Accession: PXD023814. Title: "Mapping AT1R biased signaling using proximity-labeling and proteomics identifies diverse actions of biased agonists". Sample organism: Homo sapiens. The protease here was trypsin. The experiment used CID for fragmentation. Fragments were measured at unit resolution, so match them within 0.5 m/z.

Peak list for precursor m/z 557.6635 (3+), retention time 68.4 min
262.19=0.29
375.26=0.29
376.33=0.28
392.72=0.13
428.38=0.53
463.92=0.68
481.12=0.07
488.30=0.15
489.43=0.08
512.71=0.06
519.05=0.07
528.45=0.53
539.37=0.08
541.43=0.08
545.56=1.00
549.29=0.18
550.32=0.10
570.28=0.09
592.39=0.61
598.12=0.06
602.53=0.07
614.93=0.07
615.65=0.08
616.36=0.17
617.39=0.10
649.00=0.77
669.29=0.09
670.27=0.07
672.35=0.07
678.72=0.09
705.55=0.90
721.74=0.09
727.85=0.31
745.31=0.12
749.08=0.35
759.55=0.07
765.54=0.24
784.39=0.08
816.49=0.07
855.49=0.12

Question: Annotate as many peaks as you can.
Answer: 262.19 [y2], 375.26 [y3], 488.30 [y4], 545.56 [y5], 616.36 [y6], 745.31 [y7], 816.49 [y8], 570.28 [b3], 669.29 [b4], 784.39 [b5], 855.49 [b6], 428.38 [b6(2+)], 463.92 [b7(2+)], 528.45 [b8(2+)], 592.39 [b10(2+)], 649.00 [b11(2+)], 705.55 [b12(2+)], 749.08 [b13(2+)]

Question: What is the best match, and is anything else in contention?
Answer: (tmt)-NLLVDAAEAGLLSR
Match confidence: 0.90